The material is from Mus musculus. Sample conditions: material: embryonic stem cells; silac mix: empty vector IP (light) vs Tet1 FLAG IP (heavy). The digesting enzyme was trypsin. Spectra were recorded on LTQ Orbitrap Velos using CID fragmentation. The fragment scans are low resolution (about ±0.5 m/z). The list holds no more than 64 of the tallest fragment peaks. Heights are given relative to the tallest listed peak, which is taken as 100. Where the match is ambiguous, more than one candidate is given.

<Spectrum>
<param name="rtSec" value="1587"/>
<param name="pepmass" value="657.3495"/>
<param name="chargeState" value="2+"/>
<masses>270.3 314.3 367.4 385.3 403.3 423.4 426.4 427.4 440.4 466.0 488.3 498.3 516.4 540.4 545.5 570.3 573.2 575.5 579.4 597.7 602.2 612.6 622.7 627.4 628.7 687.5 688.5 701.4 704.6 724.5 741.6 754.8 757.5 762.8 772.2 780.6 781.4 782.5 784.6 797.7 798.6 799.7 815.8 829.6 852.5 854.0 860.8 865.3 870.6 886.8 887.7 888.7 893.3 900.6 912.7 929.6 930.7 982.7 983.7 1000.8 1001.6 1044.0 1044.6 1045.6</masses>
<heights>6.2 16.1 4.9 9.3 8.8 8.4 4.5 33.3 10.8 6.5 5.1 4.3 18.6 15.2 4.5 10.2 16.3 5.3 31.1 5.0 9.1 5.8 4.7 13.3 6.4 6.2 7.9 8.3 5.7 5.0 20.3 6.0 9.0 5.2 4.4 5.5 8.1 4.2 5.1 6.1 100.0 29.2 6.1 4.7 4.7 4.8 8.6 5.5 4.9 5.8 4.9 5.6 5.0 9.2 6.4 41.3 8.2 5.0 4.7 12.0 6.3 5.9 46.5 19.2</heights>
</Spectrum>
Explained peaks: 270.3 b3, 314.3 y2, 367.4 b4-H2O, 385.3 b4, 427.4 y3, 488.3 a5, 498.3 b5-H2O, 516.4 b5, 540.4 y4, 579.4 y10^2+, 627.4 y5, 687.5 b7, 724.5 y6-NH3, 741.6 y6, 757.5 b8-NH3, 780.6 y7-H2O, 781.4 y7-NH3, 782.5 y7-NH3 iso1, 798.6 y7, 799.7 y7 iso1, 870.6 b9-NH3, 929.6 y8, 930.7 y8 iso1, 982.7 b10-H2O, 1044.6 y9, 1045.6 y9 iso1
Top hit: GVIDMGNSLIER[Label:13C(6)15N(4)]
Confidence: almost certain, 99%
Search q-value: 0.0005
Source protein: Spectrin alpha chain, non-erythrocytic 1 (Sptan1, P16546)
Location: 1608-1619